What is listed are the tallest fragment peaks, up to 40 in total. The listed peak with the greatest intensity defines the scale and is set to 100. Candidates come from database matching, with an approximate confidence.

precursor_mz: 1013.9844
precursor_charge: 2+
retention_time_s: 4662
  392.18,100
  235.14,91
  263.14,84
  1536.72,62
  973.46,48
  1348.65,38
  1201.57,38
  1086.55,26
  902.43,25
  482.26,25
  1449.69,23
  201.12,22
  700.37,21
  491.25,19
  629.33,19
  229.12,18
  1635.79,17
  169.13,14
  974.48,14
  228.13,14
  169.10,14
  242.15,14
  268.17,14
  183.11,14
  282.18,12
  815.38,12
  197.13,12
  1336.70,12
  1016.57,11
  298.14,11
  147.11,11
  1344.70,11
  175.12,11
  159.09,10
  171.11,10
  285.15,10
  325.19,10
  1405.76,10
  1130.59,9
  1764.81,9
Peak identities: y1 (147.11), int. VE-CO (201.12), int. VE (229.12), a2 (235.14), b2 (263.14), b3 (392.18), y4 (482.26), b4 (491.25), y5 (629.33), y6 (700.37), y7 (815.38), y8 (902.43), y9 (973.46), y10 (1086.55), y11 (1201.57), y12 (1348.65), y13 (1449.69), y14 (1536.72), y15 (1635.79)
Peptide candidates:
- YVEVSTFDIASDAFSTFK	99%
Chemical formula: C94H135N19O31; Theoretical neutral mass: 2025.9571 Da; Mass error: -1.4 ppm; Source protein: Protein Mo25 (PSYICH_LOCUS6002, A0A9P0CK30); Protein positions: 169-186; Organism: Psylliodes chrysocephalus

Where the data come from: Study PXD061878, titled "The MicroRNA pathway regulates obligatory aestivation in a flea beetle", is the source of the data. The origin of the sample is Psylliodes chrysocephalus. Recorded for this sample: material: whole body, adult females (pool of 4). The proteins had been digested by trypsin. Recorded with HCD fragmentation (instrument: Q Exactive).